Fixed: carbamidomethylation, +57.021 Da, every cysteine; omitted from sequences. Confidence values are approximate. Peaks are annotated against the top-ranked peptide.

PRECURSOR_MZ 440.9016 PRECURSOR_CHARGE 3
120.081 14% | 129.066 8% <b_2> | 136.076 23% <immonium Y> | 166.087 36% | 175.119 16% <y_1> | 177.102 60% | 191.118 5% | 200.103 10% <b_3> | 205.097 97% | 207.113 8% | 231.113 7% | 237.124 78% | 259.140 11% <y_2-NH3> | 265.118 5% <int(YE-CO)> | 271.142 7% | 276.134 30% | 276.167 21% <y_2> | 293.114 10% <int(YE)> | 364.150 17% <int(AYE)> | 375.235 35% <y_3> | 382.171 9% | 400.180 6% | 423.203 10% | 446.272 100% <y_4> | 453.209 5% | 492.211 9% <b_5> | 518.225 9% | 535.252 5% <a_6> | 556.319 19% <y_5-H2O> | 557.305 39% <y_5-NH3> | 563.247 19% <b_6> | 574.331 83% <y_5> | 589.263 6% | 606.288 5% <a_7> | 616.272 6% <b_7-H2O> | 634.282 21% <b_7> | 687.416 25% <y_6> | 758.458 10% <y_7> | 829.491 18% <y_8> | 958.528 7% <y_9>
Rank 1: AGAYEAALQAVTR
Confidence in the match: high, 99%
Other contenders: none close
Modifications: none | Calculated monoisotopic mass: 1319.6834 Da | Precursor error: -0.3 ppm | Cleavages seen: 11 of 12 | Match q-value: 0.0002 | Measured neutral mass: 1319.683 Da | Residues the ladder does not order: A1-G2

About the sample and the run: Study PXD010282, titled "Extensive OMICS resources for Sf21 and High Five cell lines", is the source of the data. Species listed for the study: Spodoptera frugiperda and Trichoplusia ni. Recorded for this sample: strain: High Five; material: cells; extract: tryptic peptides, high pH reversed-phase prefractionated; method: MaxQuant Andromeda peak list, HCD FTMS. Protease used: trypsin. Fragments with a clear isotope pattern were recalculated as singly charged ions.